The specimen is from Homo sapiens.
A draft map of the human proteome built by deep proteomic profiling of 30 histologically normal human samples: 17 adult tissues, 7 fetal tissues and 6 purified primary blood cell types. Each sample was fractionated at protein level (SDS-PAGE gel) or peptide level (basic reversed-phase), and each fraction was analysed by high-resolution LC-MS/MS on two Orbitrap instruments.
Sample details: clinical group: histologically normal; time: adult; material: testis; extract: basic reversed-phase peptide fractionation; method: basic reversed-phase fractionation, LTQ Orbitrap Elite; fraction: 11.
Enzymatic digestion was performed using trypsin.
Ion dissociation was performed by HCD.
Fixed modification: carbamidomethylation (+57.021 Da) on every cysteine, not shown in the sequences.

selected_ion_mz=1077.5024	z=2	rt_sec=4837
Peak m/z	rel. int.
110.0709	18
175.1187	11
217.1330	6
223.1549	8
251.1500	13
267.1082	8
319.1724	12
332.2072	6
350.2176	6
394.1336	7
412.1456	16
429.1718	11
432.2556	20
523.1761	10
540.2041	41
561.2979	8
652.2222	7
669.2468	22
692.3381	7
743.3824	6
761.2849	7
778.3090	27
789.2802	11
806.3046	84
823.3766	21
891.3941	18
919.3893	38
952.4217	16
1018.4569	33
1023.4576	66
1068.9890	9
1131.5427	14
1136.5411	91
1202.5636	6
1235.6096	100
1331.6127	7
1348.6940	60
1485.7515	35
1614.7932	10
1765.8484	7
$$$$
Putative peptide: (-17.03)-QGENQEHLVIAEMMELGSR
Reliability: 99%
Other candidates: none
Formula: C89H144N26O32S2 | Mass error: +1.0 ppm | Matched intensity: 97%
Matched peaks: 1235.61 (y11) | 1136.54 (y10) | 806.30 (b7) | 1023.46 (y9) | 1348.69 (y12) | 540.20 (b5) | 919.39 (b8) | 1485.75 (y13) | 1018.46 (b9) | 778.31 (a7) | 669.25 (b6) | 823.38 (y7) | 432.26 (y4) | 891.39 (a8) | 110.07 (H immonium) | 952.42 (y8) | 412.15 (b4) | 1131.54 (b10) | 251.15 (int HL) | 319.17 (y3) | 429.17 (int GENQ) | 175.12 (y1) | 789.28 (b7-NH3) | 1614.79 (y14) | 523.18 (b5-NH3) | 1068.99 (prec-NH3++) | 561.30 (y5) | 223.15 (int HL-CO) | 267.11 (int EH) | 1331.61 (b12) | 692.34 (y6) | 394.13 (b4-H2O) | 652.22 (b6-NH3) | 743.38 (y13++) | 350.22 (int HLV)